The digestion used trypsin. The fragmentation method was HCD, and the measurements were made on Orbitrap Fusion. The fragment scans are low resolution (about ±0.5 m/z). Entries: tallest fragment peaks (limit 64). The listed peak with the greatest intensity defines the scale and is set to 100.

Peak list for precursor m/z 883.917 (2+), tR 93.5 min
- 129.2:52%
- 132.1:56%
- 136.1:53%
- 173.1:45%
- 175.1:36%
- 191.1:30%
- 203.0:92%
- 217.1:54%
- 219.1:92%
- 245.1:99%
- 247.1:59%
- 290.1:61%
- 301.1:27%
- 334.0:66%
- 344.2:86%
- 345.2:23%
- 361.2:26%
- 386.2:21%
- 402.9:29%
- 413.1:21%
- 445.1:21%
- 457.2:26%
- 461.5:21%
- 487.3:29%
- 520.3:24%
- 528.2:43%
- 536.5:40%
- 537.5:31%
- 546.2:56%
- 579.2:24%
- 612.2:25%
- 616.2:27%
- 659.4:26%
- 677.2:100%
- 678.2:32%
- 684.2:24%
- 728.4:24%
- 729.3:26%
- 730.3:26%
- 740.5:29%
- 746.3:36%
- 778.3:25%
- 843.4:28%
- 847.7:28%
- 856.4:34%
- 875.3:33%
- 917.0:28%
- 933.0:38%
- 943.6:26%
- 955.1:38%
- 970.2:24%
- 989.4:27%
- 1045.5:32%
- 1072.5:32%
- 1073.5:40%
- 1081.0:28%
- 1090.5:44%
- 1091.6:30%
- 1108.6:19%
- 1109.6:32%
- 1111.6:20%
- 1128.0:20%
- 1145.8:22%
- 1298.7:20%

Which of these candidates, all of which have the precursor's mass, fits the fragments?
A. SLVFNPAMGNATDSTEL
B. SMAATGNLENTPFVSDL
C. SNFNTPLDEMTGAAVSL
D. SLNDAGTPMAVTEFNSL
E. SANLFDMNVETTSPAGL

B
Count the b and y ions that match: 4 for A, 12 for B, 2 for C, 4 for D and 2 for E.

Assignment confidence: 99%
Ion assignments: 677.2 (y6) | 219.1 (b2) | 334.0 (y3) | 290.1 (b3) | 247.1 (y2) | 132.1 (y1) | 1090.5 (b11) | 746.3 (b8) | 678.2 (y6 M+1) | 1091.6 (b11 M+1) | 191.1 (a2) | 616.2 (b7-NH3) | 989.4 (b10) | 729.3 (b8-NH3) | 361.2 (b4) | 659.4 (y6-H2O) | 778.3 (y7) | 728.4 (b8-H2O)